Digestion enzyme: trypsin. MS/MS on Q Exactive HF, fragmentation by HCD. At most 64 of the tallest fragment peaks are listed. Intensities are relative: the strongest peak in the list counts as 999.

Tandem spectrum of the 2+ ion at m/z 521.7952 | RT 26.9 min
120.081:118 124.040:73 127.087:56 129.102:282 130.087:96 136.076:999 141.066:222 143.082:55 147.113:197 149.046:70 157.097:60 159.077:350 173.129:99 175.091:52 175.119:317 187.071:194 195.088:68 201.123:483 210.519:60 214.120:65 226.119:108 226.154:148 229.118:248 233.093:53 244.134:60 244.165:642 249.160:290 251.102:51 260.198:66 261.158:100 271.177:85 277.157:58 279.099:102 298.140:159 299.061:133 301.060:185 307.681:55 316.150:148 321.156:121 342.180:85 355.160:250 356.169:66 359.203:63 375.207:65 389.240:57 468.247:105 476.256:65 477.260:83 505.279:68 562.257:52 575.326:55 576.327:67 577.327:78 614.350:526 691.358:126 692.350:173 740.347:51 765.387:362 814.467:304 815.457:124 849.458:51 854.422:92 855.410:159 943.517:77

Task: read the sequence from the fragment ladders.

The 2+ precursor at m/z 521.7952 corresponds to a neutral mass of 1041.576 Da.

y ions in order from the C-terminus, measured from water plus a proton (19.018):
y1 147.113: +128.095 = K
y2 260.198: +113.085 = L/I
y3 389.240: +129.042 = E
y5 614.350: +225.110 = a gap that could be P + Q
y7 814.467: +200.117 = a gap that could be L/I + S, or T + V
y8 943.517: +129.050 = E
Going from the last y ion to the whole peptide (MH+): 99.07 = V

The b-ion series, read from the N-terminus, with a start of 1.007 (one proton):
b2 229.118: +228.111 = a gap that could be D + L/I, or E + V, or M + P
b3 316.150: +87.032 = S

b 316.150 plus y 614.350 differs from the neutral mass plus two protons by 113.09 = L/I

That gives VESL<gap 225.110>ELK; these steps do not settle the rest. Each L may be isoleucine.

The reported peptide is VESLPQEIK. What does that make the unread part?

Gap 225.110 -> PQ (225.111)
Total: 1041.571 Da calculated, 1041.576 Da from the precursor.

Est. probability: 0.99
Assignments:
129.102,y1-H2O
130.087,y1-NH3
147.113,y1
201.123,a2
229.118,b2
260.198,y2
298.140,b3-H2O
307.681,y5^2
316.150,b3
355.160,internal-PQE
389.240,y3
468.247,internal-LPQE
614.350,y5
814.467,y7
943.517,y8